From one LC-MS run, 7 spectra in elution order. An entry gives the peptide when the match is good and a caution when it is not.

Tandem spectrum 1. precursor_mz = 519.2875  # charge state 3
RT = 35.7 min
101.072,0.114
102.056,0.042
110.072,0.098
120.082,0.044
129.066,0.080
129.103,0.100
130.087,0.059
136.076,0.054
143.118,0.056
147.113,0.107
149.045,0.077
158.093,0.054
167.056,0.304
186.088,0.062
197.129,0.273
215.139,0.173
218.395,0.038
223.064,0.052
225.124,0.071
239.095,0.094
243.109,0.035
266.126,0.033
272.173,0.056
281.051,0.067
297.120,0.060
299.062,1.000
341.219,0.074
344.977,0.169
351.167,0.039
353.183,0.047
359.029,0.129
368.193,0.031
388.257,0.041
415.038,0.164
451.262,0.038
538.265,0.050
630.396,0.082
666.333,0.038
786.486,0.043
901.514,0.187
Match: EIQNAVN[+0.9840]GVK[+114.0429]QIK
Reliability: 75%
Assignments: y1 147.11, y3 388.26, y4 630.40, y6 786.49, y7 901.51, y7^2+ 451.26, y1-H2O 129.10, y1-NH3 130.09, b2-H2O 225.12, b3-H2O 353.18, b5-H2O 538.27, a1 102.06, a2 215.14, imm(Q) 101.07

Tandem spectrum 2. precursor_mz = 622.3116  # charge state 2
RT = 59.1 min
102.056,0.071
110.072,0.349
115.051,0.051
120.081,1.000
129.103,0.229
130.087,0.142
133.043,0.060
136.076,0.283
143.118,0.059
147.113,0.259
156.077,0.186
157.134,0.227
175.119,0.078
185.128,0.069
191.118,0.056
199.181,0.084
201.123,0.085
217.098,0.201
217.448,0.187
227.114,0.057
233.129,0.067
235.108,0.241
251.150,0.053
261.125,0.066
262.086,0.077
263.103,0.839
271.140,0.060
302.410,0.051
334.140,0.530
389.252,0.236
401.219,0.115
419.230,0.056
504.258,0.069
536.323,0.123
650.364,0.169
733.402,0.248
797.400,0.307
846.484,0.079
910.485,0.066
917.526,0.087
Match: FDAIM[+15.9949]NFK[+114.0429]K
Reliability: 99%
Assignments: y1 147.11, y2 389.25, y3 536.32, y4 650.36, y5 797.40, y6 910.49, b2 263.10, b3 334.14, y1-H2O 129.10, y1-NH3 130.09, y5-CH4SO 733.40, y6-CH4SO 846.48, y7-CH4SO 917.53, a2 235.11, int AI-CO 157.13, int AI 185.13, int IM[+15.9949] 261.13, int M[+15.9949]N 262.09, int NFK[+114.0429] 504.26, imm(F) 120.08

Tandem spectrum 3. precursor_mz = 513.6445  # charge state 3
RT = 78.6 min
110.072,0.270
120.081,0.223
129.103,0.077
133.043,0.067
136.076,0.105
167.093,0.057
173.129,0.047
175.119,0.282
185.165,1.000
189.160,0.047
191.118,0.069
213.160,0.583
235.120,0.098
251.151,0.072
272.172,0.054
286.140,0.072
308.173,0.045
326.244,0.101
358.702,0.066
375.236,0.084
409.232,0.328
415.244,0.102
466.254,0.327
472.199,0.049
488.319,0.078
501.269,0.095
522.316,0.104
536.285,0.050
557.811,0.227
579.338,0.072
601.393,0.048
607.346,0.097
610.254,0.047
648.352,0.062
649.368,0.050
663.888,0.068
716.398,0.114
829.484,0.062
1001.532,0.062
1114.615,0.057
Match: LVLVLGDLHIPH[+57.0215]R
Reliability: 35%
Runners-up: LVLVLGDLH[+57.0215]IPHR [35%]
The fragments leave the site open.
Assignments (top candidate): y1 175.12, y3 466.25, y4 579.34, y5 716.40, y5^2+ 358.70, y6 829.48, y6^2+ 415.24, y8 1001.53, y8^2+ 501.27, y9 1114.62, y9^2+ 557.81, y10^2+ 607.35, y11^2+ 663.89, b2 213.16, b3 326.24, a2 185.17, int LH 251.15, int LGD 286.14, imm(H) 110.07

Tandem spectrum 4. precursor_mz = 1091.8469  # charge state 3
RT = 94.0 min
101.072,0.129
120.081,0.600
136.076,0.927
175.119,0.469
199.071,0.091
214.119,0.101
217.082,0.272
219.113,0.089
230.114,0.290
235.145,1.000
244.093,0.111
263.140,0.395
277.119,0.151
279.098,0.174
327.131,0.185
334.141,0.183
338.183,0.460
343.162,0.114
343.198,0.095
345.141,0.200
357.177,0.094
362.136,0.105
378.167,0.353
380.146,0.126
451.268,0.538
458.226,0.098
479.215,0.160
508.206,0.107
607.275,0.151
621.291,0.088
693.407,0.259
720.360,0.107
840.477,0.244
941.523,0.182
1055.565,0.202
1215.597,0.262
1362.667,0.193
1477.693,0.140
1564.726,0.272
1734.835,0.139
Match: VYDTQLENVEAFEGLSDFC[+57.0215]NTFK[+114.0429]LYR selected as M+1
Reliability: 95%
Assignments: y1 175.12, y2 338.18, y3 451.27, y4 693.41, y5 840.48, y6 941.52, y7 1055.57, y8 1215.60, y9 1362.67, y10 1477.69, y11 1564.73, y13 1734.84, b2 263.14, b3 378.17, b4 479.22, b5 607.28, b6 720.36, a2 235.15, int DT-H2O 199.07, int NV 214.12, int DT 217.08, int AF 219.11, int TQ 230.11, int EN 244.09, int FE 277.12, int YD 279.10, int DTQ-H2O 327.13, int FEG 334.14, int ENV 343.16, int TQL 343.20, int DTQ 345.14, int LEN 357.18, int YDT-H2O 362.14, int YDT 380.15, int DTQL 458.23, int YDTQ 508.21, imm(Q) 101.07, imm(F) 120.08, imm(Y) 136.08

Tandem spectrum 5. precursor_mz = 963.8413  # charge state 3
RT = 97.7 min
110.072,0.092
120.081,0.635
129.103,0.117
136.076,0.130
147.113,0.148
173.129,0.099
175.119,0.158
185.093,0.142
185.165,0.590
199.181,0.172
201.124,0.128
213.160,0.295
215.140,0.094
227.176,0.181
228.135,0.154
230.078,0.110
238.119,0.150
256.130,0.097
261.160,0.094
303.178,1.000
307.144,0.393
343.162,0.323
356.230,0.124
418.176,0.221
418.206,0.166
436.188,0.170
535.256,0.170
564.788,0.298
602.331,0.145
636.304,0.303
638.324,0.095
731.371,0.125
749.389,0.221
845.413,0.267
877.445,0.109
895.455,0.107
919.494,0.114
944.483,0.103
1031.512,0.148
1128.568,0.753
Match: LVSDLK[+114.0429]QFLILN[+0.9840]DFPSVNEAIDQR
Reliability: 50%
Runners-up: LVSDLK[+114.0429]QFLILNDFPSVNEAIDQR selected as M+1 [20%]; LVSDLK[+114.0429]Q[+0.9840]FLILNDFPSVNEAIDQR [15%]
A deamidated peptide is hard to tell from a heavier isotope of the unmodified one.
Assignments (top candidate): y1 175.12, y2 303.18, y3 418.21, y5 602.33, y6 731.37, y7 845.41, y8 944.48, y9 1031.51, y10 1128.57, y10^2+ 564.79, y11^2+ 638.32, b2 213.16, a2 185.17, int PS 185.09, int LI-CO 199.18, int LI 227.18, int FL 261.16, int VNE 343.16, int LK[+114.0429] 356.23, imm(F) 120.08

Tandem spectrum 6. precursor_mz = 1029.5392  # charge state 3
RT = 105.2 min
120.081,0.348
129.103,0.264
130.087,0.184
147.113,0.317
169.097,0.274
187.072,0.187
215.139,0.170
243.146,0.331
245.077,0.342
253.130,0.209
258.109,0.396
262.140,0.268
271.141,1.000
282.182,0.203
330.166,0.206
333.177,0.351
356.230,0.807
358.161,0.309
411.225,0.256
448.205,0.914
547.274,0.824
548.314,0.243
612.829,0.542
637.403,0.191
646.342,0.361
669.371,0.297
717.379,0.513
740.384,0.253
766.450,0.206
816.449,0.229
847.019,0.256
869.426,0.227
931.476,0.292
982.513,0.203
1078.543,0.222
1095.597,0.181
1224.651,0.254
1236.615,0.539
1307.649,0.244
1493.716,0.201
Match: LK[+114.0429]PALETLDELLAAGEAGTFDVAVVDADK selected as M+1
Reliability: 99%
Assignments: y1 147.11, y2 262.14, y3 333.18, y4 448.21, y5 547.27, y6 646.34, y7 717.38, y8 816.45, y9 931.48, y10 1078.54, y12 1236.62, y13 1307.65, y15 1493.72, b2 356.23, b5 637.40, b6 766.45, b9 1095.60, b10 1224.65, b10^2+ 612.83, b11^2+ 669.37, y1-H2O 129.10, y1-NH3 130.09, int PA 169.10, int GE 187.07, int TL 215.14, int DE 245.08, int AGE 258.11, int PAL 282.18, int TLD 330.17, int LDE 358.16, int PALE 411.23, imm(F) 120.08

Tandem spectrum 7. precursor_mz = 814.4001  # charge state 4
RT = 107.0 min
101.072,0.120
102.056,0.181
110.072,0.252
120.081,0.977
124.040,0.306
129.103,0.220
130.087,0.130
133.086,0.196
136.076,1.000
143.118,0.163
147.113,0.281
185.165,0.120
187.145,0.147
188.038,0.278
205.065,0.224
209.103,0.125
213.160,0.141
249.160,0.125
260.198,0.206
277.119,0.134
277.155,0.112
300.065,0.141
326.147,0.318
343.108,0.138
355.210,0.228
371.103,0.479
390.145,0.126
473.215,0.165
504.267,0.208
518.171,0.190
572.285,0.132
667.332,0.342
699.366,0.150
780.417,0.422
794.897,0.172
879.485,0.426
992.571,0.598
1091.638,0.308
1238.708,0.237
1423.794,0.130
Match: SSAVM[+15.9949]ALQEASEAYLVGLFEDTNLC[+57.0215]AIHAK
Reliability: 55%
Assignments: y1 147.11, y3 355.21, y6 699.37, y14^2+ 794.90, y1-H2O 129.10, y1-NH3 130.09, imm(Q) 101.07, imm(E) 102.06, imm(H) 110.07, imm(F) 120.08, imm(Y) 136.08

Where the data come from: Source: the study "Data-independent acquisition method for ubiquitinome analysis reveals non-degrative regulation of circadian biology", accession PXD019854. Material from Homo sapiens was analysed. The study develops a data-independent acquisition workflow for antibody-enriched diGly (ubiquitin remnant) peptides and applies it to TNF signaling and the circadian ubiquitinome in human cell lines. Sample conditions: strain: U2OS; material: cells; treatment: MG132 (proteasome inhibitor); dose: 10 µM; time: 4 h; medium: DMEM with 10% fetal bovine serum; extract: diGly (K-ε-GG) antibody enrichment; fraction: pool P1. Protein cleavage by trypsin. Precursors were fragmented using HCD; instrument: Q Exactive.